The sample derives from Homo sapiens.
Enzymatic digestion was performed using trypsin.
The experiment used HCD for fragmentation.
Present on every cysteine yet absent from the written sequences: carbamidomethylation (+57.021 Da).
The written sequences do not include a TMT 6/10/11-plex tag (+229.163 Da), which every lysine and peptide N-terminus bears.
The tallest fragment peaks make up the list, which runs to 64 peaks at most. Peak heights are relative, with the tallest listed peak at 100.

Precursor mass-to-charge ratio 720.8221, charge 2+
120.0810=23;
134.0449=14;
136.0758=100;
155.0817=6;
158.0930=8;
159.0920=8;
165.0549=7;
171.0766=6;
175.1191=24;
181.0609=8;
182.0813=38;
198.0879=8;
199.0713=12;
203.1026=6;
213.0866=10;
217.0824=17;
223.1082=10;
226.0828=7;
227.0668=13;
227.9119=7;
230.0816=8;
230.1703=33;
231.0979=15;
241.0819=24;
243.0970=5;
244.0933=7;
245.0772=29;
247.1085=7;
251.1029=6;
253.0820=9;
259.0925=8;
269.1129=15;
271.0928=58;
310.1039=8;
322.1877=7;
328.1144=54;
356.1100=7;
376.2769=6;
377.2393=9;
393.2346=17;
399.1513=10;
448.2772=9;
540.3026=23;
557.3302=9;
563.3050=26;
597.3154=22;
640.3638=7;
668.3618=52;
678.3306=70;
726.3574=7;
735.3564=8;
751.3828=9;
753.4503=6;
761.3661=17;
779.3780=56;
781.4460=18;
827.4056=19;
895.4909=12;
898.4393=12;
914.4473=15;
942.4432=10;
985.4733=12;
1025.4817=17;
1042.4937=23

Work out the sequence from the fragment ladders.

At charge 2+, a precursor m/z of 720.8221 gives a neutral mass of 1439.630 Da.

Starting from a proton (1.007), the b series reads from the N-terminus:
b1 377.2393: +376.2320 = F with the terminal +229.16
b2 448.2772: +71.0379 = A
b3 563.3050: +115.0278 = D
b4 678.3306: +115.0256 = D
b5 779.3780: +101.0474 = T
b6 942.4432: +163.0652 = Y
From: last b ion; to: whole peptide (MH+ - H2O); difference: 480.18 = residues left unassigned

Combined: FADDTY[480.18 Da]. These steps give only the mass of each gap.

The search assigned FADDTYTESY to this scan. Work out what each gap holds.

480.18 Da is TESY, whose residues add up to 480.186.
Its calculated mass is 1439.630 Da, and the precursor gives 1439.630.

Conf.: confident
Explained peaks: imm F at 120.0810, imm Y at 136.0758, y1 at 182.0813, intact tag at 230.1703, y2-H2O at 251.1029, y2 at 269.1129, b1 at 377.2393, b2 at 448.2772, b3 at 563.3050, b4 at 678.3306, a5 at 751.3828, b5-H2O at 761.3661, b5 at 779.3780, a6 at 914.4473, b6 at 942.4432, b7-H2O at 1025.4817